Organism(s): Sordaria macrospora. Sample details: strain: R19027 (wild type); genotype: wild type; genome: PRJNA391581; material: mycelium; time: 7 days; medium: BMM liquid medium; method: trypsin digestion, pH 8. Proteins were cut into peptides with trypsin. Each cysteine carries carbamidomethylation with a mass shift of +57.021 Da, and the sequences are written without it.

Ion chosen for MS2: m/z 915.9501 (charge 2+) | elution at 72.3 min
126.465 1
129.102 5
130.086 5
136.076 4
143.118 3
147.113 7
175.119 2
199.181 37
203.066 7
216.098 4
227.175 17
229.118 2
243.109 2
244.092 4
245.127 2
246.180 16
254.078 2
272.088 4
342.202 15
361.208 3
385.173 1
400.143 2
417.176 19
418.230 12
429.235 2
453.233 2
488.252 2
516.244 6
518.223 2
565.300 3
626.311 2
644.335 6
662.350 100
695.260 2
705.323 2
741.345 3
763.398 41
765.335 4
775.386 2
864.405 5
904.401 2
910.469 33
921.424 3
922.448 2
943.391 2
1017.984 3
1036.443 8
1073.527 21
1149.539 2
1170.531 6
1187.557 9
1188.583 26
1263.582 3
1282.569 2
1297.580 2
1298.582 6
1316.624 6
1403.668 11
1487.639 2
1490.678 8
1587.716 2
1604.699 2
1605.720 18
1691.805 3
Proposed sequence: LLDSSQNYFTPFGDVK (0.99)
Modified residues: none
Formula: C84H123N19O27
Monoisotopic mass: 1829.8836 Da
Bond coverage: 13 of 15
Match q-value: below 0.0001
Protein: Mannan endo-1,6-alpha-mannosidase (SMACR_01656, A0A8S8ZC70)
Organism: Sordaria macrospora
Order taken from the database: S5-Q6
Fragment matches: y1 147.113, y2 246.180, y3 361.208, y4 418.230, y5 565.300, y6 662.350, y7 763.398, y8 910.469, y9 1073.527, y10 1187.557, y14 1604.699, b2 227.175, b3 342.202, b4 429.235, b6 644.335, b8 921.424, y1-H2O 129.102, y1-NH3 130.086, y10-NH3 1170.531, y14-NH3 1587.716, b6-H2O 626.311, b7-NH3 741.345, b8-NH3 904.401, a2 199.181, int DS 203.066, int SQ 216.098, int LD 229.118, int QN 243.109, int PF 245.127, int SSQN 417.176, int PFGDV 516.244, Imm-Y 136.076
Looks chimeric with: AVQDNWPVFGFSHNLGDVGSSETER (3+, m/z 916.76): y1 175.119, y7 765.335, y8 864.405, y11 1149.539, y12 1263.582